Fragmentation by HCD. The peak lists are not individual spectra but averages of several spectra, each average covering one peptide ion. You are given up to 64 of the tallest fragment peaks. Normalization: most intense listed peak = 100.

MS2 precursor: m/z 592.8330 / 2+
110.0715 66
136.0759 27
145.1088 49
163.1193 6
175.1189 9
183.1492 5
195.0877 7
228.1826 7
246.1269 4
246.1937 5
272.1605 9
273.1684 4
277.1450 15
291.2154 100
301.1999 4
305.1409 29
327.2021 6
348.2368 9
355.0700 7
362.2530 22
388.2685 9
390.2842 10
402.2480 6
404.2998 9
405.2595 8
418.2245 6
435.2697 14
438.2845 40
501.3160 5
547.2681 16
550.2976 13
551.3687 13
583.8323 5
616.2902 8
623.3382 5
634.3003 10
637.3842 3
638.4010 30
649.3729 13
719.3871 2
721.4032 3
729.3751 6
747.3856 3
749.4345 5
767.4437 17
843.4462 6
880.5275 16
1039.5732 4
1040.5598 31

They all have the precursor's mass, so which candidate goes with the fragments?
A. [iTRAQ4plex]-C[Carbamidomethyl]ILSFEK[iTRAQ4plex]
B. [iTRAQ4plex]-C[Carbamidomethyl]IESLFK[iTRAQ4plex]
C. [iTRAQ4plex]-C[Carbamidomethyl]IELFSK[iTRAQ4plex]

Choice B, [iTRAQ4plex]-C[Carbamidomethyl]IESLFK[iTRAQ4plex]. Totals of matched b and y ions: 5 for A, 11 for B and 7 for C.

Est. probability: 99%
Fragment matches:
- y1, 291.2154
- cleaved tag, 145.1088
- y2, 438.2845
- y4, 638.4010
- b1, 305.1409
- y5, 767.4437
- y6, 880.5275
- b3, 547.2681
- a1, 277.1450
- y3, 551.3687
- b4, 634.3003
- b4-H2O, 616.2902
- b2, 418.2245
- b5-H2O, 729.3751
- precursor-H2O++, 583.8323
- y5-H2O, 749.4345
- b5, 747.3856
- a5, 719.3871